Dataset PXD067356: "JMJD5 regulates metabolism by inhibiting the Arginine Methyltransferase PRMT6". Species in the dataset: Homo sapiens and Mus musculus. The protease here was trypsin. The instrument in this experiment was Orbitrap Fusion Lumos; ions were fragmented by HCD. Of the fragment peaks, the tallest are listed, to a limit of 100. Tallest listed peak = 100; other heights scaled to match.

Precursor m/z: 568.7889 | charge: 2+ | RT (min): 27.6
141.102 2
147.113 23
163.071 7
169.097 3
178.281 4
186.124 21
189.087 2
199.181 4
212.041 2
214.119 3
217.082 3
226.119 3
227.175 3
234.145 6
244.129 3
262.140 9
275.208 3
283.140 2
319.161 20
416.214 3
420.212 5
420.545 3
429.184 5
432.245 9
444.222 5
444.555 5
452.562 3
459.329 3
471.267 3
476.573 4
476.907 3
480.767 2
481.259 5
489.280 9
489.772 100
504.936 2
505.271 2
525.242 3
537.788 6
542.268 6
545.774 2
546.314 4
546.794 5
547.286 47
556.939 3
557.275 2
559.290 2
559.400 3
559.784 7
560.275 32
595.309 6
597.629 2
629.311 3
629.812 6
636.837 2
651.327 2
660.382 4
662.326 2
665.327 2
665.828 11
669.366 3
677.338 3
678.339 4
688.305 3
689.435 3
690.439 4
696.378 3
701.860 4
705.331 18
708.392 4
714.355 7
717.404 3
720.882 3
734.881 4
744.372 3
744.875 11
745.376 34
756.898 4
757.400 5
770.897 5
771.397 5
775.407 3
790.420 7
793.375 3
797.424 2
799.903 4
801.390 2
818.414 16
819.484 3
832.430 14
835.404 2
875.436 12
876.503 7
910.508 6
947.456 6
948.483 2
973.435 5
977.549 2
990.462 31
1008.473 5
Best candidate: (+43.01)-DNRLYLGDK
Estimated confidence: 85%
Chemical formula: C48H77N15O17
Monoisotopic mass: 1135.5622 Da
Backbone bonds with an ion: 7 of 8
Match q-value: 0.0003
Order not fixed by the main ion series: N2-R3
Ion assignments: 147.113 y1 +K; 262.140 y2 +D; 319.161 y3 +G; 432.245 y4 +L; 595.309 y5 +Y; 708.392 y6 +L; 489.772 y8^2 +NR; 429.184 b3 +(+43.01)-DNR; 542.268 b4 +L; 705.331 b5 +Y; 818.414 b6 +L; 875.436 b7 +G; 990.462 b8 +D; 244.129 y2-H2O; 480.767 y8-H2O^2; 481.259 y8-NH3^2; 525.242 b4-NH3; 688.305 b5-NH3; 801.390 b6-NH3; 973.435 b8-NH3; 677.338 a5; 790.420 a6; 559.784 p-H2O^2; 560.275 p-NH3^2